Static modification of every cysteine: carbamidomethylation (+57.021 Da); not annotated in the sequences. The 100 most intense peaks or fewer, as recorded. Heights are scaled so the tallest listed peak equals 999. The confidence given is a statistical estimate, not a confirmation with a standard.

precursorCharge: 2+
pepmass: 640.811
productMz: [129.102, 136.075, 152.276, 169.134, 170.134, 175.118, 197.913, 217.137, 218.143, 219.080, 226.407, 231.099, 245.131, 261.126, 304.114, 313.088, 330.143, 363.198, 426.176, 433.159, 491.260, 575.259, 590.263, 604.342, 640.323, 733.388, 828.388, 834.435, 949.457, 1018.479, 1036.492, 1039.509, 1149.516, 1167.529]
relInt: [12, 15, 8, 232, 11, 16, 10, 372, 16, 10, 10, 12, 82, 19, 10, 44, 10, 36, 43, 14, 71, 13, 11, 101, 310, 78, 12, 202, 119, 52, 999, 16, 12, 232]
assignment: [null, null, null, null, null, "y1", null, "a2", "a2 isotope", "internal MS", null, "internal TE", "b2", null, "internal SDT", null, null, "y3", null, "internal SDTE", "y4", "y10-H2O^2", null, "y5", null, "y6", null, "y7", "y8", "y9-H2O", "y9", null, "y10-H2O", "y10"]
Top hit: IMSDTEIQTSR (prob. 0.99)
Elemental formula: C51H89N15O21S; Explained intensity: 76%; Observed mass: 1279.607 Da; Stretches of unproven order: T9-S10

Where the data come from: Species listed for the study: Spodoptera frugiperda and Trichoplusia ni. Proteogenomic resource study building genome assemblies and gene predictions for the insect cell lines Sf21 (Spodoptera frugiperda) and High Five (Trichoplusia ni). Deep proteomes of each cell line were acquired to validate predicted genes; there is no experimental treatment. enzyme=trypsin. Fragments with a clear isotope pattern were recalculated as singly charged ions.